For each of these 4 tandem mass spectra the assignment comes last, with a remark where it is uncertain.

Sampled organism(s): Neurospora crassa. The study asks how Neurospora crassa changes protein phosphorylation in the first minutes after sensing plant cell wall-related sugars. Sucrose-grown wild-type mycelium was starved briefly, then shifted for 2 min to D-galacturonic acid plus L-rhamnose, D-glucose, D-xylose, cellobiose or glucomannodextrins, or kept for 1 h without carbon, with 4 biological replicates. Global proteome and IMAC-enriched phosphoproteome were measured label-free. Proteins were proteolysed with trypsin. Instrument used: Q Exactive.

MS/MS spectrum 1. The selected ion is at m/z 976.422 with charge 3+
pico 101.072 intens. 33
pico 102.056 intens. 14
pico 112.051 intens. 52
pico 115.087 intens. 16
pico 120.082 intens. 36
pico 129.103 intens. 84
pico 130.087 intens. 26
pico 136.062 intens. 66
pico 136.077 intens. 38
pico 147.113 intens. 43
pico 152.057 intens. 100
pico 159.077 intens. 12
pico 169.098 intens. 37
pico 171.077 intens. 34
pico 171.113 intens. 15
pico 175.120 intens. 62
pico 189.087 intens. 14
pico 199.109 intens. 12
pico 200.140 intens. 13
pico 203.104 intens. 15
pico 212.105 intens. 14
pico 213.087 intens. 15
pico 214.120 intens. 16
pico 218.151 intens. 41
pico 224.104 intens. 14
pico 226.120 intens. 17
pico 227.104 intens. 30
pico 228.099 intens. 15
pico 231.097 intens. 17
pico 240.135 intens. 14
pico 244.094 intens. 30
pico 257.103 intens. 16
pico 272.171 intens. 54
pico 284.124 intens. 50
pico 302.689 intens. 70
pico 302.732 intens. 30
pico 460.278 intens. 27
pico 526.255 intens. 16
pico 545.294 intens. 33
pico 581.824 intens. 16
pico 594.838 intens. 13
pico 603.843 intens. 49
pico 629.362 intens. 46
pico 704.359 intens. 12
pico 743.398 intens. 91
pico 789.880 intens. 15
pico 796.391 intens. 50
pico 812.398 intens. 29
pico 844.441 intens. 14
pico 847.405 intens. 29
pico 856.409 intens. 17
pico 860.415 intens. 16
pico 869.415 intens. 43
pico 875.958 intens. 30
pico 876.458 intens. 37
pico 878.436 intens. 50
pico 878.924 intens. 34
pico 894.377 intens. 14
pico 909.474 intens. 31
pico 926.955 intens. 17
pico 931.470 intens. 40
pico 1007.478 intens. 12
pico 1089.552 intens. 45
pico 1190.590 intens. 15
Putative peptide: TAS(+79.97)RDTS(+79.97)ILGSTSGQDTGTSTPADLEAK (0.25); alternatively TASRDT(+79.97)S(+79.97)ILGSTSGQDTGTSTPADLEAK (0.20); alternatively T(+79.97)ASRDTS(+79.97)ILGSTSGQDTGTSTPADLEAK (0.10); alternatively TAS(+79.97)RDT(+79.97)SILGSTSGQDTGTSTPADLEAK (0.10)
Fragment assignments (best match):
pico 101.072 intens. 33 (imm(Q))
pico 102.056 intens. 14 (imm(E))
pico 112.051 intens. 52 (unknown)
pico 115.087 intens. 16 (unknown)
pico 120.082 intens. 36 (unknown)
pico 129.103 intens. 84 (y1-H2O)
pico 130.087 intens. 26 (y1-NH3)
pico 136.062 intens. 66 (unknown)
pico 136.077 intens. 38 (unknown)
pico 147.113 intens. 43 (y1)
pico 152.057 intens. 100 (unknown)
pico 159.077 intens. 12 (unknown)
pico 169.098 intens. 37 (unknown)
pico 171.077 intens. 34 (unknown)
pico 171.113 intens. 15 (unknown)
pico 175.120 intens. 62 (unknown)
pico 189.087 intens. 14 (unknown)
pico 199.109 intens. 12 (unknown)
pico 200.140 intens. 13 (y2-H2O)
pico 203.104 intens. 15 (unknown)
pico 212.105 intens. 14 (unknown)
pico 213.087 intens. 15 (unknown)
pico 214.120 intens. 16 (unknown)
pico 218.151 intens. 41 (y2)
pico 224.104 intens. 14 (unknown)
pico 226.120 intens. 17 (unknown)
pico 227.104 intens. 30 (unknown)
pico 228.099 intens. 15 (unknown)
pico 231.097 intens. 17 (unknown)
pico 240.135 intens. 14 (unknown)
pico 244.094 intens. 30 (unknown)
pico 257.103 intens. 16 (unknown)
pico 272.171 intens. 54 (unknown)
pico 284.124 intens. 50 (unknown)
pico 302.689 intens. 70 (unknown)
pico 302.732 intens. 30 (unknown)
pico 460.278 intens. 27 (y4)
pico 526.255 intens. 16 (unknown)
pico 545.294 intens. 33 (unknown)
pico 581.824 intens. 16 (unknown)
pico 594.838 intens. 13 (unknown)
pico 603.843 intens. 49 (unknown)
pico 629.362 intens. 46 (unknown)
pico 704.359 intens. 12 (unknown)
pico 743.398 intens. 91 (y7)
pico 789.880 intens. 15 (unknown)
pico 796.391 intens. 50 (unknown)
pico 812.398 intens. 29 (unknown)
pico 844.441 intens. 14 (y8)
pico 847.405 intens. 29 (unknown)
pico 856.409 intens. 17 (unknown)
pico 860.415 intens. 16 (unknown)
pico 869.415 intens. 43 (unknown)
pico 875.958 intens. 30 (unknown)
pico 876.458 intens. 37 (unknown)
pico 878.436 intens. 50 (unknown)
pico 878.924 intens. 34 (unknown)
pico 894.377 intens. 14 (b8-H3PO4)
pico 909.474 intens. 31 (unknown)
pico 926.955 intens. 17 (unknown)
pico 931.470 intens. 40 (y9)
pico 1007.478 intens. 12 (unknown)
pico 1089.552 intens. 45 (y11)
pico 1190.590 intens. 15 (y12)

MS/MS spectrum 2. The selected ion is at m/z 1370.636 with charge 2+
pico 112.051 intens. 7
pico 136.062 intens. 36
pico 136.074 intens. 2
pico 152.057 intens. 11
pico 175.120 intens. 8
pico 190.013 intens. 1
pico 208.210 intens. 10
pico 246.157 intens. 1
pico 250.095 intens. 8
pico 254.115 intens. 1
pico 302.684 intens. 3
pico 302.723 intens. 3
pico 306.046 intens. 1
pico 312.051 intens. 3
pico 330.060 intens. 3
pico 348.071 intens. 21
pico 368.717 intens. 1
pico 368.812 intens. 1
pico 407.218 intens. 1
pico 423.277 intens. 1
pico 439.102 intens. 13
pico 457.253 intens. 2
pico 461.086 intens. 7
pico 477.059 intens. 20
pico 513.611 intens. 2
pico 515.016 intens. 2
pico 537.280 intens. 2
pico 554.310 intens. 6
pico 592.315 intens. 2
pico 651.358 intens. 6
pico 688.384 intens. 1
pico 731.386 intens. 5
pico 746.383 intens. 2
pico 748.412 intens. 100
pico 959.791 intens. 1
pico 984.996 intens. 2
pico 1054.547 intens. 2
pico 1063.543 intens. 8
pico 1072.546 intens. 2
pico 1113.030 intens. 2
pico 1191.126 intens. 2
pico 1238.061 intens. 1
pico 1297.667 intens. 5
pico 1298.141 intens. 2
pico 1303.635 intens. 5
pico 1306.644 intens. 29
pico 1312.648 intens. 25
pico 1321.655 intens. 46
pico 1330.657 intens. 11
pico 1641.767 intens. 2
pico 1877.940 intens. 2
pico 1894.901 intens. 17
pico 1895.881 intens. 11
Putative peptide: ASSPSSPPAGGSTGVSSARPSS(+79.97)PPPPGGAR (0.80)
Fragment assignments:
pico 112.051 intens. 7 (unknown)
pico 136.062 intens. 36 (unknown)
pico 136.074 intens. 2 (unknown)
pico 152.057 intens. 11 (unknown)
pico 175.120 intens. 8 (y1)
pico 190.013 intens. 1 (unknown)
pico 208.210 intens. 10 (unknown)
pico 246.157 intens. 1 (y2)
pico 250.095 intens. 8 (unknown)
pico 254.115 intens. 1 (unknown)
pico 302.684 intens. 3 (unknown)
pico 302.723 intens. 3 (unknown)
pico 306.046 intens. 1 (unknown)
pico 312.051 intens. 3 (unknown)
pico 330.060 intens. 3 (unknown)
pico 348.071 intens. 21 (unknown)
pico 368.717 intens. 1 (unknown)
pico 368.812 intens. 1 (unknown)
pico 407.218 intens. 1 (unknown)
pico 423.277 intens. 1 (unknown)
pico 439.102 intens. 13 (unknown)
pico 457.253 intens. 2 (y5)
pico 461.086 intens. 7 (unknown)
pico 477.059 intens. 20 (unknown)
pico 513.611 intens. 2 (unknown)
pico 515.016 intens. 2 (unknown)
pico 537.280 intens. 2 (y6-NH3)
pico 554.310 intens. 6 (y6)
pico 592.315 intens. 2 (unknown)
pico 651.358 intens. 6 (y7)
pico 688.384 intens. 1 (unknown)
pico 731.386 intens. 5 (y8-NH3)
pico 746.383 intens. 2 (unknown)
pico 748.412 intens. 100 (y8)
pico 959.791 intens. 1 (unknown)
pico 984.996 intens. 2 (unknown)
pico 1054.547 intens. 2 (unknown)
pico 1063.543 intens. 8 (y24-H3PO4²⁺)
pico 1072.546 intens. 2 (unknown)
pico 1113.030 intens. 2 (unknown)
pico 1191.126 intens. 2 (unknown)
pico 1238.061 intens. 1 (unknown)
pico 1297.667 intens. 5 (unknown)
pico 1298.141 intens. 2 (unknown)
pico 1303.635 intens. 5 (unknown)
pico 1306.644 intens. 29 (unknown)
pico 1312.648 intens. 25 (unknown)
pico 1321.655 intens. 46 (parent-H3PO4²⁺)
pico 1330.657 intens. 11 (unknown)
pico 1641.767 intens. 2 (unknown)
pico 1877.940 intens. 2 (unknown)
pico 1894.901 intens. 17 (b22-H3PO4)
pico 1895.881 intens. 11 (unknown)

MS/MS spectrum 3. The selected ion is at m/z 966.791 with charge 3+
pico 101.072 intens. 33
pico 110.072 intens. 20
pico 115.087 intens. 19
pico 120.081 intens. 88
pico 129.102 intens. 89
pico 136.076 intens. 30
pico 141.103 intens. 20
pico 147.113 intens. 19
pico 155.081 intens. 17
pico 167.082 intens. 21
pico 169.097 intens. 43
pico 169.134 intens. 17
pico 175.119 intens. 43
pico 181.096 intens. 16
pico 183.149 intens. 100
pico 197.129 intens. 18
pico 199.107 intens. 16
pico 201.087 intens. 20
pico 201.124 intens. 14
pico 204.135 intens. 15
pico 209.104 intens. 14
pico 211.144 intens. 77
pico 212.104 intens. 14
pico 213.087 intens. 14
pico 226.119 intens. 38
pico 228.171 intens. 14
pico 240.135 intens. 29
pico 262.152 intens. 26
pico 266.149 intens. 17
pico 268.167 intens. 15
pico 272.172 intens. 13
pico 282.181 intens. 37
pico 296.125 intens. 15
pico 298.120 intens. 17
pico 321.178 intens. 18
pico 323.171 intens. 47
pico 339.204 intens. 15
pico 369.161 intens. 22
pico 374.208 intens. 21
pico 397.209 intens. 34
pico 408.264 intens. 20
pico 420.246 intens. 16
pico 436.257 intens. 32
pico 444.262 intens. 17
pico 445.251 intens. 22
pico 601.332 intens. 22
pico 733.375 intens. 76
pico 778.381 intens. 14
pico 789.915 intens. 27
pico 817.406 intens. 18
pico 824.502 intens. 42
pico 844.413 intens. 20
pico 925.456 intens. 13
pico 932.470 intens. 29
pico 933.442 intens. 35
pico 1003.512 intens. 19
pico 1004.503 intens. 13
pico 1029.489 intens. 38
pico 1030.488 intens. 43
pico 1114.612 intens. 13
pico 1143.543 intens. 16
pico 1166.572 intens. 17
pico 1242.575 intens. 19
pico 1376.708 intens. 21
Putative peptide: S(+79.97)MPALDSAGLAM(+15.99)PLAPLYAAQPTDVSSK (0.60); alternatively SMPALDS(+79.97)AGLAM(+15.99)PLAPLYAAQPTDVSSK (0.30)
Protein match: Protein BNI4 (NCU00064, Q7RX86)
Position in protein: 255-282
Organism: Neurospora crassa
Fragment assignments (best match):
pico 101.072 intens. 33 (imm(Q))
pico 110.072 intens. 20 (unknown)
pico 115.087 intens. 19 (unknown)
pico 120.081 intens. 88 (unknown)
pico 129.102 intens. 89 (y1-H2O)
pico 136.076 intens. 30 (imm(Y))
pico 141.103 intens. 20 (unknown)
pico 147.113 intens. 19 (y1)
pico 155.081 intens. 17 (unknown)
pico 167.082 intens. 21 (unknown)
pico 169.097 intens. 43 (unknown)
pico 169.134 intens. 17 (unknown)
pico 175.119 intens. 43 (unknown)
pico 181.096 intens. 16 (unknown)
pico 183.149 intens. 100 (unknown)
pico 197.129 intens. 18 (unknown)
pico 199.107 intens. 16 (unknown)
pico 201.087 intens. 20 (unknown)
pico 201.124 intens. 14 (unknown)
pico 204.135 intens. 15 (unknown)
pico 209.104 intens. 14 (unknown)
pico 211.144 intens. 77 (unknown)
pico 212.104 intens. 14 (unknown)
pico 213.087 intens. 14 (unknown)
pico 226.119 intens. 38 (unknown)
pico 228.171 intens. 14 (unknown)
pico 240.135 intens. 29 (unknown)
pico 262.152 intens. 26 (unknown)
pico 266.149 intens. 17 (unknown)
pico 268.167 intens. 15 (unknown)
pico 272.172 intens. 13 (unknown)
pico 282.181 intens. 37 (unknown)
pico 296.125 intens. 15 (unknown)
pico 298.120 intens. 17 (b3-H3PO4)
pico 321.178 intens. 18 (y3)
pico 323.171 intens. 47 (unknown)
pico 339.204 intens. 15 (unknown)
pico 369.161 intens. 22 (b4-H3PO4)
pico 374.208 intens. 21 (unknown)
pico 397.209 intens. 34 (unknown)
pico 408.264 intens. 20 (unknown)
pico 420.246 intens. 16 (y4)
pico 436.257 intens. 32 (unknown)
pico 444.262 intens. 17 (unknown)
pico 445.251 intens. 22 (unknown)
pico 601.332 intens. 22 (unknown)
pico 733.375 intens. 76 (y7)
pico 778.381 intens. 14 (unknown)
pico 789.915 intens. 27 (unknown)
pico 817.406 intens. 18 (unknown)
pico 824.502 intens. 42 (unknown)
pico 844.413 intens. 20 (y8-NH3)
pico 925.456 intens. 13 (unknown)
pico 932.470 intens. 29 (y9)
pico 933.442 intens. 35 (unknown)
pico 1003.512 intens. 19 (y10)
pico 1004.503 intens. 13 (unknown)
pico 1029.489 intens. 38 (unknown)
pico 1030.488 intens. 43 (unknown)
pico 1114.612 intens. 13 (unknown)
pico 1143.543 intens. 16 (unknown)
pico 1166.572 intens. 17 (y11)
pico 1242.575 intens. 19 (unknown)
pico 1376.708 intens. 21 (y13)

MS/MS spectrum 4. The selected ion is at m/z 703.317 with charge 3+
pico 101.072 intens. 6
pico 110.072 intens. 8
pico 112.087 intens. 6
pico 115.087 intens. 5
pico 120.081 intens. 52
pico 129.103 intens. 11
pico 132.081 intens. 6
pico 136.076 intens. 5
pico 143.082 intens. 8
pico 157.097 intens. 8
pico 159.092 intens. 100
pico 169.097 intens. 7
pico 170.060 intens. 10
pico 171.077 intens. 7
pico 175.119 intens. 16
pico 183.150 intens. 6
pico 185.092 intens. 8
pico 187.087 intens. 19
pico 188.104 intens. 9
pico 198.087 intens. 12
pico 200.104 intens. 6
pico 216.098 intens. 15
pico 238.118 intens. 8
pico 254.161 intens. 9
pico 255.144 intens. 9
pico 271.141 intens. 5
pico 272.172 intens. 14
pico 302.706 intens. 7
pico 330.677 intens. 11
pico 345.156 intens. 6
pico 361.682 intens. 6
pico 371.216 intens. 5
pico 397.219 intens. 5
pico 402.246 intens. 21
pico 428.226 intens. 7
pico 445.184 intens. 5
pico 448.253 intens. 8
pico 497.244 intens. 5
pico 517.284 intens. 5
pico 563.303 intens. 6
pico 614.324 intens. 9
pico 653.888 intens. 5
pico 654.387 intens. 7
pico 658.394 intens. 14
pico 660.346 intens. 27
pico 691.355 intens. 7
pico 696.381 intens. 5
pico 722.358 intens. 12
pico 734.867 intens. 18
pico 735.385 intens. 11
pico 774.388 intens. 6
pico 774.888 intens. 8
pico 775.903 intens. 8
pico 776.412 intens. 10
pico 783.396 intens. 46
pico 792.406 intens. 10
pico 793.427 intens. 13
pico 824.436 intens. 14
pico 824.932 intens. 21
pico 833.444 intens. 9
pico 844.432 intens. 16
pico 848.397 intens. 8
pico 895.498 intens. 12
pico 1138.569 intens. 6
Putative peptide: (-17.03)-QFWPSSRPQS(+79.97)PSPSGFPR (0.90); alternatively (-17.03)-QFWPSS(+79.97)RPQSPSPSGFPR (0.05)
Share of listed intensity explained: 48%
Protein match: choline-phosphate cytidylyltransferase (NCU03880, Q7RXH0)
Position in protein: 385-402
Organism: Neurospora crassa
Order taken from the database: Q1-W3, P4-S10, P11-S12, P13-F16
Fragment assignments (best match):
pico 101.072 intens. 6 (imm(Q))
pico 110.072 intens. 8 (unknown)
pico 112.087 intens. 6 (imm(R-NH3))
pico 115.087 intens. 5 (unknown)
pico 120.081 intens. 52 (imm(F))
pico 129.103 intens. 11 (unknown)
pico 132.081 intens. 6 (unknown)
pico 136.076 intens. 5 (unknown)
pico 143.082 intens. 8 (unknown)
pico 157.097 intens. 8 (internal PS-CO)
pico 159.092 intens. 100 (imm(W))
pico 169.097 intens. 7 (unknown)
pico 170.060 intens. 10 (unknown)
pico 171.077 intens. 7 (unknown)
pico 175.119 intens. 16 (y1)
pico 183.150 intens. 6 (unknown)
pico 185.092 intens. 8 (internal PS)
pico 187.087 intens. 19 (unknown)
pico 188.104 intens. 9 (unknown)
pico 198.087 intens. 12 (unknown)
pico 200.104 intens. 6 (unknown)
pico 216.098 intens. 15 (unknown)
pico 238.118 intens. 8 (unknown)
pico 254.161 intens. 9 (y2-H2O)
pico 255.144 intens. 9 (y2-NH3)
pico 271.141 intens. 5 (unknown)
pico 272.172 intens. 14 (y2)
pico 302.706 intens. 7 (unknown)
pico 330.677 intens. 11 (y6²⁺)
pico 345.156 intens. 6 (unknown)
pico 361.682 intens. 6 (unknown)
pico 371.216 intens. 5 (unknown)
pico 397.219 intens. 5 (unknown)
pico 402.246 intens. 21 (unknown)
pico 428.226 intens. 7 (internal PSSR)
pico 445.184 intens. 5 (b3)
pico 448.253 intens. 8 (unknown)
pico 497.244 intens. 5 (unknown)
pico 517.284 intens. 5 (unknown)
pico 563.303 intens. 6 (unknown)
pico 614.324 intens. 9 (unknown)
pico 653.888 intens. 5 (unknown)
pico 654.387 intens. 7 (unknown)
pico 658.394 intens. 14 (unknown)
pico 660.346 intens. 27 (y6)
pico 691.355 intens. 7 (y13-H3PO4²⁺)
pico 696.381 intens. 5 (unknown)
pico 722.358 intens. 12 (unknown)
pico 734.867 intens. 18 (y14-H3PO4²⁺)
pico 735.385 intens. 11 (unknown)
pico 774.388 intens. 6 (unknown)
pico 774.888 intens. 8 (unknown)
pico 775.903 intens. 8 (unknown)
pico 776.412 intens. 10 (unknown)
pico 783.396 intens. 46 (y15-H3PO4²⁺)
pico 792.406 intens. 10 (unknown)
pico 793.427 intens. 13 (unknown)
pico 824.436 intens. 14 (unknown)
pico 824.932 intens. 21 (unknown)
pico 833.444 intens. 9 (unknown)
pico 844.432 intens. 16 (y8)
pico 848.397 intens. 8 (unknown)
pico 895.498 intens. 12 (unknown)
pico 1138.569 intens. 6 (y11-H3PO4)